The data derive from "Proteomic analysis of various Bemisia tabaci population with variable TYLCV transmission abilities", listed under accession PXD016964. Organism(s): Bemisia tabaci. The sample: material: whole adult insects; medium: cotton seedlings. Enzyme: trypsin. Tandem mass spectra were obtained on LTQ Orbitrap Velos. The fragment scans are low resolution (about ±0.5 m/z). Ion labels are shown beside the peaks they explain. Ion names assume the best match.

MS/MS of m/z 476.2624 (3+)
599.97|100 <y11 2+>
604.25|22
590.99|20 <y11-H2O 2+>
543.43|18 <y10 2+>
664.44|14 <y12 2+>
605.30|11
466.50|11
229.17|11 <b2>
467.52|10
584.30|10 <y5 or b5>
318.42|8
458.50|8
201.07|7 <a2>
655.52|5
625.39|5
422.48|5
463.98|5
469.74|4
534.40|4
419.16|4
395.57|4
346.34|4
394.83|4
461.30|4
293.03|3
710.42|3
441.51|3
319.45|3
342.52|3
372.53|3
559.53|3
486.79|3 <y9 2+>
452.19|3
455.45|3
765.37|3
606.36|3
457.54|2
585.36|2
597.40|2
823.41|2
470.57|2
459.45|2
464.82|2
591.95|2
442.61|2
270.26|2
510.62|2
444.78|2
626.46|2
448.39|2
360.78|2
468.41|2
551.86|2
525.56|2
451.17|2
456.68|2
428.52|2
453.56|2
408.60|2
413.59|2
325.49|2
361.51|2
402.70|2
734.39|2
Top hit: VEILETGTPDPKK
Match confidence: 0.99
Mods: none
Formula: C63H107N15O22
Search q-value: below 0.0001
Taxon: Bemisia tabaci
Measured neutral mass: 1425.765 Da
Stretches of unproven order: E5-K13